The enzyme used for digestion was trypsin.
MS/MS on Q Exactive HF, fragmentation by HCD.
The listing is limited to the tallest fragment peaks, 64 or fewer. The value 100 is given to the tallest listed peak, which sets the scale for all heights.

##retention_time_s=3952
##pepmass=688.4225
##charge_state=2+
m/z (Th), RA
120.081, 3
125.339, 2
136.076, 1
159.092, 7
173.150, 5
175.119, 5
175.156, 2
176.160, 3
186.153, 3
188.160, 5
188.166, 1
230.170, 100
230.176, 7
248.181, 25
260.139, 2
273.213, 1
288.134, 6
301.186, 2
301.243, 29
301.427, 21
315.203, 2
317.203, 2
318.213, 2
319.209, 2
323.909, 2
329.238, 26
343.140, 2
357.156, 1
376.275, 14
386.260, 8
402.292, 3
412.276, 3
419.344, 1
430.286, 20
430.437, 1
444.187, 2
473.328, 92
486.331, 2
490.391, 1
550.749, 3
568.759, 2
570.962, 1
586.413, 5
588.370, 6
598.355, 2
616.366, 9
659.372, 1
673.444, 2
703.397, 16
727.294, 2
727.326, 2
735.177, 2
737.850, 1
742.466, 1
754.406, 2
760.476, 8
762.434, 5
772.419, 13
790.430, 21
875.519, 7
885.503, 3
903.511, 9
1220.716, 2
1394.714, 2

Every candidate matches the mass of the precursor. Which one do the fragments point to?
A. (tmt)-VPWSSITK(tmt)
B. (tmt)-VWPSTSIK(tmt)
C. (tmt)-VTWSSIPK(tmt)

Choose C, (tmt)-VTWSSIPK(tmt).

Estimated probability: 0.99
Labelled peaks:
230.170	tag ion
473.328	y2
301.243	a1
329.238	b1
790.430	b5
430.286	b2
703.397	b4
376.275	y1
772.419	b5-H2O
616.366	b3
903.511	b6
760.476	y5
159.092	immonium W
875.519	a6
588.370	a3
288.134	TW internal
762.434	a5
586.413	y3
402.292	a2
412.276	b2-H2O
885.503	b6-H2O
673.444	y4
260.139	TW-CO internal
598.355	b3-H2O
742.466	y5-H2O